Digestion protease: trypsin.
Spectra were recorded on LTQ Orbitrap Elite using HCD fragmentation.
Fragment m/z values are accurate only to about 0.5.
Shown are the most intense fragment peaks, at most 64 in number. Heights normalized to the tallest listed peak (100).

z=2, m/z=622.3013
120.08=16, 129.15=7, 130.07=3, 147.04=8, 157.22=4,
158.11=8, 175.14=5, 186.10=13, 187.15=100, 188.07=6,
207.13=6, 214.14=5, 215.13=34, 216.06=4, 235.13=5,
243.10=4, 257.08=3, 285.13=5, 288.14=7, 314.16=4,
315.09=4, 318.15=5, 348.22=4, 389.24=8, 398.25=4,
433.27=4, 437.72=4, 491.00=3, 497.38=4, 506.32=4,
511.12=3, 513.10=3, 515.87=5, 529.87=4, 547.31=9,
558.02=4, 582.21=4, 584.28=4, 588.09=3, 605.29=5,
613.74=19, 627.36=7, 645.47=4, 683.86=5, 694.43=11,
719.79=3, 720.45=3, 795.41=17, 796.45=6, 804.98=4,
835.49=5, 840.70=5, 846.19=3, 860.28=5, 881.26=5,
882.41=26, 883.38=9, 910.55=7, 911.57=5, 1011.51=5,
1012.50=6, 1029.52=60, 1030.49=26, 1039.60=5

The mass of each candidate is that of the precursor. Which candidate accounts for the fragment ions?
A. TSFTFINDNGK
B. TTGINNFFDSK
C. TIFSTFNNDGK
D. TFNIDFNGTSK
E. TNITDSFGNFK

Choice C, TIFSTFNNDGK. b and y ions matched in the spectrum: 5 for A, 1 for B, 9 for C, 3 for D and 2 for E.

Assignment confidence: 0.99
Fragment assignments: 120.08 is immonium F; 129.15 is y1-18; 186.10 is y2-18; 187.15 is a2; 215.13 is b2; 398.25 is y7^2; 433.27 is y4; 547.31 is y5; 694.43 is y6; 795.41 is y7; 796.45 is y7 M+1; 882.41 is y8; 883.38 is y8 M+1; 1011.51 is y9-18; 1029.52 is y9; 1030.49 is y9 M+1